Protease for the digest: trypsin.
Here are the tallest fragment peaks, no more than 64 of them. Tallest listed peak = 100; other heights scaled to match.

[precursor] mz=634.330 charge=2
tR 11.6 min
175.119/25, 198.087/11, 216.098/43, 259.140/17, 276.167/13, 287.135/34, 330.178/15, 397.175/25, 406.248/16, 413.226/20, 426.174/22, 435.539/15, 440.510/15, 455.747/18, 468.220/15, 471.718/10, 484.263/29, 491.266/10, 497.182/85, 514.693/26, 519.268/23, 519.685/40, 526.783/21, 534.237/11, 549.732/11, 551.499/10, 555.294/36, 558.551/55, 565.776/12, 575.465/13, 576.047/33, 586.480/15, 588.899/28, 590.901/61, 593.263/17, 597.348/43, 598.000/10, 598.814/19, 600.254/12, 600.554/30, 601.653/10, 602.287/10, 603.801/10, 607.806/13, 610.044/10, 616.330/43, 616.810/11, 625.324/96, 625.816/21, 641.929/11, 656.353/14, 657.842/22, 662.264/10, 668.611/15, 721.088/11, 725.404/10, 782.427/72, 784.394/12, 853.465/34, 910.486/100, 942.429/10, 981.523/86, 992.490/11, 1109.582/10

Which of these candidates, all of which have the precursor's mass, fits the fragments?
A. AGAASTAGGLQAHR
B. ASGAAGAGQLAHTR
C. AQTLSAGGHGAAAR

The answer is B, ASGAAGAGQLAHTR. Matched ions (b and y): 4 for A, 20 for B and 3 for C.

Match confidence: secure
Peak identities:
175.119: y(1)
198.087: b(3)-H2O
216.098: b(3)
259.140: y(2)-NH3
276.167: y(2)
287.135: b(4)
413.226: y(3)
455.747: y(9)^2
468.220: b(7)-H2O
484.263: y(4)
491.266: y(10)^2
526.783: y(11)^2
555.294: y(12)^2
597.348: y(5)
598.814: y(13)^2
625.324: p-H2O^2
625.816: p-NH3^2
725.404: y(6)
782.427: y(7)
784.394: b(10)
853.465: y(8)
910.486: y(9)
981.523: y(10)
992.490: b(12)
1109.582: y(12)